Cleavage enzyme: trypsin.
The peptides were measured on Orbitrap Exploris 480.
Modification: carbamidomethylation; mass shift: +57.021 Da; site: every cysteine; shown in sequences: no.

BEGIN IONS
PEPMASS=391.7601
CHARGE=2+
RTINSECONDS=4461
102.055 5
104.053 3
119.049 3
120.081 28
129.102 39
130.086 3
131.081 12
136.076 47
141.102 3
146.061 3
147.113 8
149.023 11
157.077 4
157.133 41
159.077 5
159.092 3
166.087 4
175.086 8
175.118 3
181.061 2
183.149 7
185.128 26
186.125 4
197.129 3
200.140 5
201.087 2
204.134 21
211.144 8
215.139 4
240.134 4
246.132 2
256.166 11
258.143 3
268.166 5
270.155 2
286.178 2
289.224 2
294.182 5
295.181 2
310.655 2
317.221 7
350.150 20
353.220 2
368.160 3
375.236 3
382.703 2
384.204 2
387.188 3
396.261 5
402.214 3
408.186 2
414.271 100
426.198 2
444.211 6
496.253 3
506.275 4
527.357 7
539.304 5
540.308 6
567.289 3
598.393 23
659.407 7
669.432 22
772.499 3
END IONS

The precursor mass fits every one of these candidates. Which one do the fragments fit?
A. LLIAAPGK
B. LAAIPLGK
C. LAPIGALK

Select B (LAAIPLGK). The b and y ions that match come to 3 for A, 9 for B and 4 for C.

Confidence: 0.99
Fragment ions: 129.102 = y1-H2O | 130.086 = y1-NH3 | 147.113 = y1 | 157.133 = a2 | 183.149 = internal-IP-CO | 185.128 = b2 | 186.125 = y2-H2O | 204.134 = y2 | 211.144 = internal-IP | 256.166 = b3 | 268.166 = internal-PLG | 317.221 = y3 | 353.220 = internal-AAIP | 396.261 = y4-H2O | 414.271 = y4 | 527.357 = y5 | 598.393 = y6 | 669.432 = y7